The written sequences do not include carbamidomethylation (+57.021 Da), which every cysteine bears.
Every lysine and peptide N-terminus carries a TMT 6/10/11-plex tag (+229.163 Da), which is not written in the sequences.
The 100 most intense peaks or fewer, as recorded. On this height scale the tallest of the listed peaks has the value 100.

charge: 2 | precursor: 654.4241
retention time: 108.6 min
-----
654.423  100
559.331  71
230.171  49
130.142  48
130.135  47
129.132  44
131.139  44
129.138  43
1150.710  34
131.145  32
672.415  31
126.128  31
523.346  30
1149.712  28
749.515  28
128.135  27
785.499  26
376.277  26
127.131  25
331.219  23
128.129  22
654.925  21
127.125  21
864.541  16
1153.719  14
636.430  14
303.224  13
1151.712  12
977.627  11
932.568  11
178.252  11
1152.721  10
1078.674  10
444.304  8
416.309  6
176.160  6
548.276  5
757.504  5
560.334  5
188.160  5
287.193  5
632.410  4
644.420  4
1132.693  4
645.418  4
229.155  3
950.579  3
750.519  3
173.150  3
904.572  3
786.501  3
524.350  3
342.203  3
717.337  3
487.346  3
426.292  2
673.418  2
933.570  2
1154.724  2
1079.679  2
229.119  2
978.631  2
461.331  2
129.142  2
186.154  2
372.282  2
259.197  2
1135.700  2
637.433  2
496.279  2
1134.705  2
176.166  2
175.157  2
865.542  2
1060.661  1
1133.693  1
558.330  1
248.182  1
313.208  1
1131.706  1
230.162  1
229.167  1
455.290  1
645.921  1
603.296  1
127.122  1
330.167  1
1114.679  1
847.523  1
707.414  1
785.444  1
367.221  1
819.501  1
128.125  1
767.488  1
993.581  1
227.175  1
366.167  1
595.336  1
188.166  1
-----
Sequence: TIDLLFK (firm, 99%)
Mods: only the fixed ones; Elemental formula: C57[13C]8H108N10[15N]2O15; Precursor mass error: +5.4 ppm; Intensity explained: 81%; Backbone bonds with an ion: 6 of 6; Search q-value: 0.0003; Species: Desulfitobacterium hafniense; Order not fixed by the main ion series: none
Fragment matches:
  654.423 prec(2+)
  559.331 b3
  230.171 cleaved tag
  130.142 tag reporter
  130.135 tag reporter
  129.132 tag reporter
  131.139 tag reporter
  129.138 tag reporter
  131.145 tag reporter
  672.415 b4
  126.128 tag reporter
  523.346 y2
  749.515 y4
  128.135 tag reporter
  785.499 b5
  376.277 y1
  127.131 tag reporter
  331.219 b1
  128.129 tag reporter
  654.925 prec(2+) M+1
  127.125 tag reporter
  864.541 y5
  636.430 y3
  303.224 a1
  977.627 y6
  932.568 b6
  444.304 b2
  416.309 a2
  757.504 a5
  560.334 b3 M+1
  644.420 a4
  750.519 y4 M+1
  904.572 a6
  786.501 b5 M+1
  524.350 y2 M+1
  342.203 int. IDL
  426.292 b2-18
  673.418 b4 M+1
  933.570 b6 M+1
  229.119 int. ID
  978.631 y6 M+1
  129.142 tag reporter
  637.433 y3 M+1
  865.542 y5 M+1
  455.290 int. IDLL
  127.122 tag reporter
  847.523 y5-17
  128.125 tag reporter
  767.488 b5-18
  227.175 int. LL

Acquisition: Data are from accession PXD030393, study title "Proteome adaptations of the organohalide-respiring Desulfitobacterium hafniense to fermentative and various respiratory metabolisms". Organism: Desulfitobacterium hafniense DCB-2. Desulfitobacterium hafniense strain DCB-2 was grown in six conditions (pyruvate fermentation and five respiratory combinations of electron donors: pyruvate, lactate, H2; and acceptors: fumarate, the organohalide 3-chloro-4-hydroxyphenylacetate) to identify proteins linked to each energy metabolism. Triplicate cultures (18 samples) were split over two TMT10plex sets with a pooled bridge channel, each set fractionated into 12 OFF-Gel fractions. The sample: strain: DCB-2; material: cells; extract: OFF-Gel peptide fraction; fraction: 03. Peptides were generated by digestion with trypsin. Setup: Orbitrap Fusion Lumos, HCD.